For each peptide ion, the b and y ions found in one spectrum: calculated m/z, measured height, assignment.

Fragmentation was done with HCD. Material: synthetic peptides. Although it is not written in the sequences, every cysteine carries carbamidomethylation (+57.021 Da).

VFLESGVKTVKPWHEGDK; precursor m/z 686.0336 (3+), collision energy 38
  147.113 [55] y1
  247.144 [46] b2
  448.204 [15] y4
  585.263 [44] y5
  633.324 [9] b6
  662.854 [11] y11++
  712.388 [9] y12++
  740.899 [11] y13++
  771.342 [12] y6
  784.415 [12] y14++
  848.936 [14] y15++
  868.395 [100] y7
  905.478 [15] y16++
  996.490 [37] y8
  1095.558 [11] y9
  1196.606 [33] y10
  1324.701 [16] y11
  1480.791 [10] y13

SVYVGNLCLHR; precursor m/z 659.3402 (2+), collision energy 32
  175.119 [12] y1
  187.108 [22] b2
  312.178 [9] y2
  349.692 [1] y5++
  350.171 [31] b3
  406.713 [2] y6++
  425.262 [6] y3
  435.224 [9] y7++
  449.239 [1] b4
  484.758 [11] y8++
  506.261 [1] b5
  566.290 [18] y9++
  585.293 [15] y4
  615.824 [1] y10++
  698.377 [11] y5
  733.388 [1] b7
  812.420 [13] y6
  869.441 [100] y7
  968.509 [40] y8
  1131.573 [29] y9

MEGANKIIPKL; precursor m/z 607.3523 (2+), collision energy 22
  132.102 [2] y1
  260.197 [5] y2
  261.090 [15] b2
  318.112 [3] b3
  357.250 [72] y3
  389.149 [3] b4
  470.334 [6] y4
  477.311 [23] y9++
  477.758 [3] b9++
  541.805 [18] b10++
  583.418 [3] y5
  631.287 [5] b6
  744.371 [13] b7
  825.556 [5] y7
  857.455 [100] b8
  953.614 [17] y9
  1082.657 [3] y10

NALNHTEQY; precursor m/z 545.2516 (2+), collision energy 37
  182.081 [100] y1
  186.087 [74] b2
  299.171 [28] b3
  310.140 [10] y2
  390.685 [2] b7++
  413.214 [6] b4
  540.230 [3] y4
  550.273 [22] b5
  651.321 [19] b6
  677.289 [21] y5
  780.363 [35] b7
  791.332 [10] y6
  904.416 [15] y7
  908.422 [11] b8
  975.453 [4] y8

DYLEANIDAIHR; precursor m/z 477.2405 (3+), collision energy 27
  156.593 [1] y2++
  175.119 [19] y1
  213.135 [1] y3++
  248.653 [4] y4++
  279.098 [83] b2
  306.167 [5] y5++
  312.178 [32] y2
  362.709 [9] y6++
  392.182 [12] b3
  419.730 [21] y7++
  425.262 [18] y3
  455.249 [69] y8++
  496.299 [42] y4
  519.770 [65] y9++
  521.224 [4] b4
  576.312 [97] y10++
  592.261 [2] b5
  611.326 [100] y5
  657.844 [1] y11++
  706.304 [2] b6
  724.410 [28] y6
  819.388 [1] b7
  838.453 [26] y7
  909.490 [38] y8
  1038.533 [5] y9